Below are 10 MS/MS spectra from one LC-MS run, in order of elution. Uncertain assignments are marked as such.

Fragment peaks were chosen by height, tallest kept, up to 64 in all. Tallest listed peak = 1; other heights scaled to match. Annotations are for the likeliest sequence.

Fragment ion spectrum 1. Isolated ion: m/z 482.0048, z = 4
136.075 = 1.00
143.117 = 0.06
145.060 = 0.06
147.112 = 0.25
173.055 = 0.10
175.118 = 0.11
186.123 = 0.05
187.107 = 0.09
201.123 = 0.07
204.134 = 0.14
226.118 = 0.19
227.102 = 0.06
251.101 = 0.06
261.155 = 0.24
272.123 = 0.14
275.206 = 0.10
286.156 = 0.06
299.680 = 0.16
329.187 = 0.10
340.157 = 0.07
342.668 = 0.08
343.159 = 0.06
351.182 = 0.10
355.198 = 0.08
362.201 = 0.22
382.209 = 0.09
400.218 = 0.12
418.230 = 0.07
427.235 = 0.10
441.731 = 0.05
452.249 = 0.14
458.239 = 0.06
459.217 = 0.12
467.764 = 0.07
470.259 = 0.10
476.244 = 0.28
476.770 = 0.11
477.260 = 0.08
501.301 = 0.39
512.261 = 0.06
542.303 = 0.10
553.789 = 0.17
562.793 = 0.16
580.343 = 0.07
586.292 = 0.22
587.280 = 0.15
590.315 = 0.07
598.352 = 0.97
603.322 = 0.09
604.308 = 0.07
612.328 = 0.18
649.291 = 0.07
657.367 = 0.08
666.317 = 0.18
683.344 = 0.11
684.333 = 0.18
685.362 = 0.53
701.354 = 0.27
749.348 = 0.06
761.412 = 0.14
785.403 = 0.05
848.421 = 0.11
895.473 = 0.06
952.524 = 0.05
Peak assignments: K(ac) immonium at 143.117 | a2 at 145.060 | y1 at 147.112 | b2 at 173.055 | y2-H2O at 186.123 | y2-NH3 at 187.107 | y2 at 204.134 | y3 at 261.155 | b3 at 272.123 | y7-NH3++ at 342.668 | b4 at 343.159 | y7++ at 351.182 | y4 at 362.201 | y5-H2O at 458.239 | y5-NH3 at 459.217 | y5 at 476.244 | y6-H2O at 586.292 | y6-NH3 at 587.280 | y6 at 604.308 | y7-H2O at 683.344 | y7-NH3 at 684.333 | y7 at 701.354
Proposed sequence: GDVAFVK[+42.0106]HQTVPQNTGGK (75%)
Observed mass: 1923.990 Da

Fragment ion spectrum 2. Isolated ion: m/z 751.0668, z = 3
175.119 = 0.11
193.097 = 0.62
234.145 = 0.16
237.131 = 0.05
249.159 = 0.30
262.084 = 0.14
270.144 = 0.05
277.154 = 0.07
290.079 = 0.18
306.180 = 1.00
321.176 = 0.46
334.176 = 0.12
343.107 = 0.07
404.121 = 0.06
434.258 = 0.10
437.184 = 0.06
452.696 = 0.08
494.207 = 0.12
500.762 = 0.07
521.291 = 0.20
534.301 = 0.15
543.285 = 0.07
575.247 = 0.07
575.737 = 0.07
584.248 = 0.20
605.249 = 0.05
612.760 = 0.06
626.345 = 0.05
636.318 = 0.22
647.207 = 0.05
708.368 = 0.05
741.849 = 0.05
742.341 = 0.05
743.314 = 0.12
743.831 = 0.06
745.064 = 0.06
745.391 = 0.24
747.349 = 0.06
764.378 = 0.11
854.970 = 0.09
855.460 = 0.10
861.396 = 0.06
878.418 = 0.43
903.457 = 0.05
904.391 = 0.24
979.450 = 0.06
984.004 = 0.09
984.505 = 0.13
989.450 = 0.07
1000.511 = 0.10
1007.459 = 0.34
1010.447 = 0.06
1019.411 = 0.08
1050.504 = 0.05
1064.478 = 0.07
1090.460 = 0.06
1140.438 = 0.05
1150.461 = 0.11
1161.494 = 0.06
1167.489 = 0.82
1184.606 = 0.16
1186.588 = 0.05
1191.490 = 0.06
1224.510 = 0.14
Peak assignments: y1 at 175.119 | y10++ at 500.762 | b9++ at 534.301 | b4 at 543.285 | b11++ at 626.345 | y20+++ at 708.368 | prec-H2O+++ at 745.064 | prec-NH3+++ at 745.391 | y17++ at 854.970 | y9 at 903.457 | y19++ at 984.004 | y19++ isotope at 984.505 | y10 at 1000.511 | y12 at 1184.606
Proposed sequence: KREEAPSLRP[+15.9949]APPPISGGGYR (40%)
Observed mass: 2250.179 Da

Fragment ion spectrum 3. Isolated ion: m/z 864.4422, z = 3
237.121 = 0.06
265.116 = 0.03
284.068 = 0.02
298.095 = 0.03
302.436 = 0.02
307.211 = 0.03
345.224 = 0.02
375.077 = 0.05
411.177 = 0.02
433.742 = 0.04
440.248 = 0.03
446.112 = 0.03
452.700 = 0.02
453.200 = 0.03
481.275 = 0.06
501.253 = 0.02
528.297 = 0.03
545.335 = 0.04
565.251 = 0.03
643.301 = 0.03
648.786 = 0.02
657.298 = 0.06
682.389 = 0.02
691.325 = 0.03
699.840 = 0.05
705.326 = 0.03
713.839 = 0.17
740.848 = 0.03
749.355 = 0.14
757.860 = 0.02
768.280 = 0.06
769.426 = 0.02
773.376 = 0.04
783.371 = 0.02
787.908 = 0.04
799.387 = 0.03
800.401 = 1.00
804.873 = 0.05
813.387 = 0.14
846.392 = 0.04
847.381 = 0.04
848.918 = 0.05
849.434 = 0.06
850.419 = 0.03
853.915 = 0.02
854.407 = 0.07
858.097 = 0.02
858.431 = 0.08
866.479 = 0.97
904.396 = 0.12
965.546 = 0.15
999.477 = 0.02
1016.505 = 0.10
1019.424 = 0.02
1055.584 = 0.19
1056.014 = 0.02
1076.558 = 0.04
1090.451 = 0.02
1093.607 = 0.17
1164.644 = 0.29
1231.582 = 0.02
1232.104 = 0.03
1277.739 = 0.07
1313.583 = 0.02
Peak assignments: internal-C[+57.0215]H at 298.095 | b3-H2O at 307.211 | y3 at 345.224 | internal-C[+57.0215]HL at 411.177 | y8++ at 433.742 | b4 at 440.248 | y5 at 545.335 | b10-H2O++ at 648.786 | y6 at 682.389 | b11-H2O++ at 705.326 | b12-H2O++ at 740.848 | y7 at 769.426 | y14++ at 787.908 | b13-H2O++ at 804.873 | b14-H2O++ at 854.407 | prec-H2O+++ at 858.431 | y8 at 866.479 | y9 at 965.546 | b8-H2O at 999.477 | y10 at 1093.607 | y11 at 1164.644 | y21++ at 1232.104 | y12 at 1277.739
Proposed sequence: KPVDEYK[+42.0106]DC[+57.0215]HLAQVPSHTVVAR (70%)
Observed mass: 2590.305 Da

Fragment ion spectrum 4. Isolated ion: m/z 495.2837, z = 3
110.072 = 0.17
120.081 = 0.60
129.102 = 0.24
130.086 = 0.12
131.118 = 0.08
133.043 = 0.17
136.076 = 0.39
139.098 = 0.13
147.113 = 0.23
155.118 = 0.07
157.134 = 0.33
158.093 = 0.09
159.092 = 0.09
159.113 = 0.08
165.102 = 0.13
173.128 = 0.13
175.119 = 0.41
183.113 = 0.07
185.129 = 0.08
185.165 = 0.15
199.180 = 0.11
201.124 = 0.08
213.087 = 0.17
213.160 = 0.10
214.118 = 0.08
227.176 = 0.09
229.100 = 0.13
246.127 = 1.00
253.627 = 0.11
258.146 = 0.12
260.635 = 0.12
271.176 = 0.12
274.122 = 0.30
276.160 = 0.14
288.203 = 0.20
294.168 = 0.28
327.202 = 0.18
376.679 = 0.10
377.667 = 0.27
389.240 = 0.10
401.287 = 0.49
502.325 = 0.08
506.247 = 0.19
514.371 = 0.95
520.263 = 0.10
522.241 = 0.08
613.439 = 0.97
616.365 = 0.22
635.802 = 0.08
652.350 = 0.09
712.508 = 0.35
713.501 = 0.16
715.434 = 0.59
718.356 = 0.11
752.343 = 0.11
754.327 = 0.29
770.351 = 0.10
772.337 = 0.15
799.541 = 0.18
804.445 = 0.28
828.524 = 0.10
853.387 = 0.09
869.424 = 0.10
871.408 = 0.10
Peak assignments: no assignments
Proposed sequence: unidentified
Observed mass: 1482.829 Da

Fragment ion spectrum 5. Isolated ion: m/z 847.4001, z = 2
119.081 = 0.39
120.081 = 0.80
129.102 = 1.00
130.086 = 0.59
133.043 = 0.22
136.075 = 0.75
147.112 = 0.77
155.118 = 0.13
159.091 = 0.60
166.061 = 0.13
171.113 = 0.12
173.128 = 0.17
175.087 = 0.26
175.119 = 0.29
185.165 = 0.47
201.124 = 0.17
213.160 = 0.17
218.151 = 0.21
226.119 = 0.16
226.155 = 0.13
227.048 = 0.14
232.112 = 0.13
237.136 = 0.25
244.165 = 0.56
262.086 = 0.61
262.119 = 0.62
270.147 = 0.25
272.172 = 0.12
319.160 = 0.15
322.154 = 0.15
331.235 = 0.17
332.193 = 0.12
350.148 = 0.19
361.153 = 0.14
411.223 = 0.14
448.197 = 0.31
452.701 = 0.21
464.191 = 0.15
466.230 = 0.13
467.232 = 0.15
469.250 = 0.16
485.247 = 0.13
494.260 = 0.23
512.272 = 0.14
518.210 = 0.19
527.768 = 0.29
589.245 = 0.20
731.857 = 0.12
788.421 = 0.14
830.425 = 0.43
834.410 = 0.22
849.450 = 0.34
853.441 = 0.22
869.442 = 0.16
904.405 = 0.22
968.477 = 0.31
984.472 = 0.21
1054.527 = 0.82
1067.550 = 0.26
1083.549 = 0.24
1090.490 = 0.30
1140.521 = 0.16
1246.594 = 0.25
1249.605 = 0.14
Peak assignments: F immonium at 120.081 | y1-H2O at 129.102 | y1-NH3 at 130.086 | Y immonium at 136.075 | y1 at 147.112 | W immonium at 159.091 | y2-NH3 at 201.124 | y2 at 218.151 | b2 at 262.119 | y3 at 332.193 | b3 at 448.197 | internal-NWY at 464.191 | y4-H2O at 467.232 | y4 at 485.247 | y8 at 869.442 | y9 at 984.472 | y10 at 1083.549 | y11 at 1246.594
Proposed sequence: FNWYVDGVEVH[+15.9949]NAK (65%)
Observed mass: 1692.786 Da

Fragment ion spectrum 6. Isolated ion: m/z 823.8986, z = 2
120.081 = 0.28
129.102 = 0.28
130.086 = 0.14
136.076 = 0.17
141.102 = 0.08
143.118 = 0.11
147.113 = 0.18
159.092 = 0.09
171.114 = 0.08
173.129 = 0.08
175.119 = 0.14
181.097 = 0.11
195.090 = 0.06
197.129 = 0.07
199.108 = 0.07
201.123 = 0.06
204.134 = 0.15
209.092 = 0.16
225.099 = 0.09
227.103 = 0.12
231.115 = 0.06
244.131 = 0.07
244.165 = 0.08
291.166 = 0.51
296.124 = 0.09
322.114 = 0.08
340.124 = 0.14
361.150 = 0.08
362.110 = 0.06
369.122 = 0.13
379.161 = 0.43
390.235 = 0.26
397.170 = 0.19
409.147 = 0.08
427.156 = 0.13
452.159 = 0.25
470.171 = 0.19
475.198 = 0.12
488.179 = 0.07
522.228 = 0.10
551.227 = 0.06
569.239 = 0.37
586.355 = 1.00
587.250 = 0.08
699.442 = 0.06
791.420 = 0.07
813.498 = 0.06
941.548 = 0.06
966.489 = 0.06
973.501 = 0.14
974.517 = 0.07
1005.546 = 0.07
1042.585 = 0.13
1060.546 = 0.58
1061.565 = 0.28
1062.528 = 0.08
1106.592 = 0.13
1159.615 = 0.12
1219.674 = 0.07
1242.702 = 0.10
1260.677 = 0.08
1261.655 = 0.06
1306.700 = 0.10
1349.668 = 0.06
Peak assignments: y1-H2O at 129.102 | y1-NH3 at 130.086 | y1 at 147.113 | internal-TV-CO at 173.129 | internal-PV at 197.129 | a2 at 199.108 | internal-TV at 201.123 | y2 at 204.134 | b2-H2O at 209.092 | b2 at 227.103 | internal-VSG at 244.131 | y3 at 291.166 | internal-SC[+57.0215]N at 362.110 | b3-H2O at 369.122 | y4 at 390.235 | b4-H2O at 470.171 | internal-SC[+57.0215]NI at 475.198 | b4 at 488.179 | b5-H2O at 569.239 | y6 at 586.355 | b5 at 587.250 | y7 at 699.442 | y10 at 1060.546 | y11 at 1159.615
Proposed sequence: [+27.9949]-TPC[+57.0215]TVSC[+57.0215]NIPVVSGK (70%) or T[+27.9949]PC[+57.0215]TVSC[+57.0215]NIPVVSGK (15%)
Observed mass: 1645.783 Da

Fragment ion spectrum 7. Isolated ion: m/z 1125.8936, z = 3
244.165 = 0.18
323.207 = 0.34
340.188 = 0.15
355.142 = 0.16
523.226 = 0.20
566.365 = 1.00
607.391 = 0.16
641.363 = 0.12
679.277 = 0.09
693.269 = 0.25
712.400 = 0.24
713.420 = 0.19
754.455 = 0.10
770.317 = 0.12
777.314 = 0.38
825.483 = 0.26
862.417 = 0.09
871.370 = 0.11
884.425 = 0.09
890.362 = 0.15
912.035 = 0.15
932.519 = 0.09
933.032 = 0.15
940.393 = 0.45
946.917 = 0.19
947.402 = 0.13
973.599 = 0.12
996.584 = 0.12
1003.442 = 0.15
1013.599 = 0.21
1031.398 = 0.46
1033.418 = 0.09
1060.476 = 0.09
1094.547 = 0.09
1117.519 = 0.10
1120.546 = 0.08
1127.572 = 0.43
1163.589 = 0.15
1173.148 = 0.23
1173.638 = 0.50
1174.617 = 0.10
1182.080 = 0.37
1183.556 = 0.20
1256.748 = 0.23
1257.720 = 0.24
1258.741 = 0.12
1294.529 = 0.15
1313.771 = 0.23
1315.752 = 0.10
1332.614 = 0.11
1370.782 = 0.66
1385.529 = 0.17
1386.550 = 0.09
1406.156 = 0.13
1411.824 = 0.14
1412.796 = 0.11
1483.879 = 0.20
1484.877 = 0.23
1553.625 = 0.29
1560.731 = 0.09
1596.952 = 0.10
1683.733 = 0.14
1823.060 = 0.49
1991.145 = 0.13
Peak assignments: y2 at 244.165 | internal-PPK at 323.207 | internal-PEL at 340.188 | internal-PPC[+57.0215] at 355.142 | y5 at 566.365 | b11++ at 693.269 | y6 at 713.420 | b13++ at 777.314 | b15++ at 890.362 | y17++ at 912.035 | b16++ at 946.917 | y8 at 973.599 | b17++ at 1003.442 | b19++ at 1060.476 | y11 at 1256.748 | y12 at 1313.771 | y13 at 1370.782 | b11 at 1385.529 | y14 at 1483.879 | y14 isotope at 1484.877 | b13 at 1553.625 | y15 at 1596.952 | y17 at 1823.060 | y19 at 1991.145
Proposed sequence: SC[+57.0215]D[+57.0215]TPPPC[+57.0215]PRC[+57.0215]PAPELLGGPSVFLFPPKPK (20%) or [+57.0215]-SC[+57.0215]DTPPPC[+57.0215]PRC[+57.0215]PAPELLGGPSVFLFPPKPK (10%)
Observed mass: 3374.659 Da

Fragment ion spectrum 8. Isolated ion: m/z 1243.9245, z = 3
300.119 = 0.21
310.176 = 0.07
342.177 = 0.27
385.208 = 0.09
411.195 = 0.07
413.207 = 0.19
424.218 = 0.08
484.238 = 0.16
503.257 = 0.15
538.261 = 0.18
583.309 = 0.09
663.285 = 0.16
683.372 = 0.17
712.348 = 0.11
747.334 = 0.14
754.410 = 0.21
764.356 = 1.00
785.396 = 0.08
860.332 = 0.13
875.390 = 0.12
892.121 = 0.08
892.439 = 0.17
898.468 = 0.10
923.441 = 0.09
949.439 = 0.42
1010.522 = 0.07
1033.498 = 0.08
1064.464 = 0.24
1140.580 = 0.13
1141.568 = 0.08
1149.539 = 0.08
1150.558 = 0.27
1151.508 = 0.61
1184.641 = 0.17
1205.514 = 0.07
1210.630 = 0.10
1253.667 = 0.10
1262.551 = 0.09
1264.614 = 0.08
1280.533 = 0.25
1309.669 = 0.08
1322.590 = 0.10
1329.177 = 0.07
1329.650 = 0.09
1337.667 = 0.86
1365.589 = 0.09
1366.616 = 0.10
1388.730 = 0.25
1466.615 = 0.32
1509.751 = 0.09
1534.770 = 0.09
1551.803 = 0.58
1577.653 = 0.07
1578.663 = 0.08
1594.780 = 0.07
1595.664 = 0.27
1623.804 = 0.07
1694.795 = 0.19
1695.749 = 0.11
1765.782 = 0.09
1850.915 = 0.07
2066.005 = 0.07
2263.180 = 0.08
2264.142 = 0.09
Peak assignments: no assignments
Proposed sequence: not identified
Observed mass: 3728.752 Da

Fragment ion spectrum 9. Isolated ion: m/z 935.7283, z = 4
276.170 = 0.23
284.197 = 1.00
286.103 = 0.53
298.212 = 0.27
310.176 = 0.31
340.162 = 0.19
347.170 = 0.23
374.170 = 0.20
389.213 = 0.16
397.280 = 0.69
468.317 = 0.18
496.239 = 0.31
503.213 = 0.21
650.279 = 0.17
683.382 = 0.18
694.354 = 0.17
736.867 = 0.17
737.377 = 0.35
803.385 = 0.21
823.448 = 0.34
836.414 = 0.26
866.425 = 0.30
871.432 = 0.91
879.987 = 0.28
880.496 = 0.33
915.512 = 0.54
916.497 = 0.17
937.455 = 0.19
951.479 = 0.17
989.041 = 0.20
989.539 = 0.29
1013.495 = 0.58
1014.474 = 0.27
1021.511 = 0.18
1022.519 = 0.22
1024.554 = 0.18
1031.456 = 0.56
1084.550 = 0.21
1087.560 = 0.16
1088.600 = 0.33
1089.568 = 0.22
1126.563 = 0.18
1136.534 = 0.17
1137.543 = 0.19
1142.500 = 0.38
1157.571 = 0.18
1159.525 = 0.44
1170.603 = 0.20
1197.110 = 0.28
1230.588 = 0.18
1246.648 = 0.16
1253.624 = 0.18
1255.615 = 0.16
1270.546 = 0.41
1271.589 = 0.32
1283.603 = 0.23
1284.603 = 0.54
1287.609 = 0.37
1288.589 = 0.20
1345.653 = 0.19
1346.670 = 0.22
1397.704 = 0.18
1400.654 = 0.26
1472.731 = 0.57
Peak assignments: b2 at 276.170 | internal-ALV at 284.197 | internal-LIA at 298.212 | internal-FAQ at 347.170 | b3-NH3 at 374.170 | internal-ALVL at 397.280 | y7 at 871.432 | b15++ at 880.496 | b17++ at 989.539 | y8 at 1031.456 | y9-NH3 at 1142.500 | y9 at 1159.525 | b20++ at 1170.603 | y10-NH3 at 1270.546 | y11 at 1400.654
Proposed sequence: FKDLGEENFK[+42.0106]ALVLIAFAQYLQQC[+57.0215]PFEDHVK (20%) or FK[+42.0106]DLGEENFKALVLIAFAQYLQQC[+57.0215]PFEDHVK (10%)
Observed mass: 3738.884 Da

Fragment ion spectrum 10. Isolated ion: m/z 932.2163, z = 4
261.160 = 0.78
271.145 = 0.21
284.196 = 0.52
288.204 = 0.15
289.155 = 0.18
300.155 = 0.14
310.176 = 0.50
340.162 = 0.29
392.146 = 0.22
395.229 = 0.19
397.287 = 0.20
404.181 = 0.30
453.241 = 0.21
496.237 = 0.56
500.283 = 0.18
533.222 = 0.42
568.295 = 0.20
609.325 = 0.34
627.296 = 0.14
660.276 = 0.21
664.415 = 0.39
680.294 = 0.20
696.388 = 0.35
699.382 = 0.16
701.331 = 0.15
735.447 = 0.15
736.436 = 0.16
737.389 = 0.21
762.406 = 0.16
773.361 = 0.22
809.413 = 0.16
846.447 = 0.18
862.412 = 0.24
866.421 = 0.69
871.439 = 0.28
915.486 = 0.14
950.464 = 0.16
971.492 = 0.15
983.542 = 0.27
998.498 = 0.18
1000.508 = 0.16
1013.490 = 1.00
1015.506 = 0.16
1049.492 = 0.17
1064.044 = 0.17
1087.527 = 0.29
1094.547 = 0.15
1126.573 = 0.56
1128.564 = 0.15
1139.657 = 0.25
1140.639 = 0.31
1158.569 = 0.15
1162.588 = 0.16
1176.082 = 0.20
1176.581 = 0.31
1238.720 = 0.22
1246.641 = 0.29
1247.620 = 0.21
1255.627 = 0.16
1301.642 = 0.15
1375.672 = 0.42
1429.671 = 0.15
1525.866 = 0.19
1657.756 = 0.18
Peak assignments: a2 at 261.160 | b2-H2O at 271.145 | b2 at 289.155 | internal-LGE at 300.155 | y2 at 310.176 | internal-PQN at 340.162 | internal-FDE at 392.146 | b3 at 404.181 | y4 at 496.237 | b4 at 533.222 | internal-PLVEE at 568.295 | y5 at 609.325 | b5 at 680.294 | y6 at 737.389 | y7 at 866.421 | b8-H2O at 1000.508 | y8 at 1013.490 | y9 at 1126.573 | y19++ at 1176.082 | y19++ isotope at 1176.581 | b10 at 1246.641 | y10 at 1255.627 | b11 at 1375.672 | y13 at 1657.756
Proposed sequence: [+42.0106]-VFDEFKPLVEEPQNLIKQNC[+57.0215]ELFEQLGEYK (90%)
Observed mass: 3724.836 Da

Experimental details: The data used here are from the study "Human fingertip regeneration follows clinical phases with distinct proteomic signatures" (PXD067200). The sample is from Homo sapiens. Sample details: material: wound fluid; clinical group: fingertip amputation wound; treatment: silicone finger cap. The proteins were cleaved with trypsin. The instrument used was Q Exactive HF.